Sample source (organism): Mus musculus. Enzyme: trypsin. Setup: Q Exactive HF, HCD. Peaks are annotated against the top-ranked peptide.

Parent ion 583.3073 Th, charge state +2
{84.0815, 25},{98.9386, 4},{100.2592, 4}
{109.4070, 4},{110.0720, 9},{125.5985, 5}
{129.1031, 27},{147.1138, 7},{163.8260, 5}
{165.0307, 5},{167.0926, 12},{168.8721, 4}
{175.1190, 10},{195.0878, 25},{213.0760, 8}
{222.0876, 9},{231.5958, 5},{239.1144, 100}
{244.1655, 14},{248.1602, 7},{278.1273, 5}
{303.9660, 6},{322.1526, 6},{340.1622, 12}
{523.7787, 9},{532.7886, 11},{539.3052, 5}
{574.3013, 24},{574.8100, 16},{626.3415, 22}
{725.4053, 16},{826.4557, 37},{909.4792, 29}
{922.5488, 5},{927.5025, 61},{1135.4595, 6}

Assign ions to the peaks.
175.1190 y1 +R; 539.3052 y5; 626.3415 y6 +S; 725.4053 y7 +V; 826.4557 y8 +T; 927.5025 y9 +T; 532.7886 y10++ +H; 239.1144 b2 +TH; 340.1622 b3 +T; 523.7787 y10-H2O++; 322.1526 b3-H2O; 574.3013 precursor-H2O++; 110.0720 imm(H)

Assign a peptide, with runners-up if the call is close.
THTTVSGVAHR
Certainty: 0.99
Lower-ranked matches: none close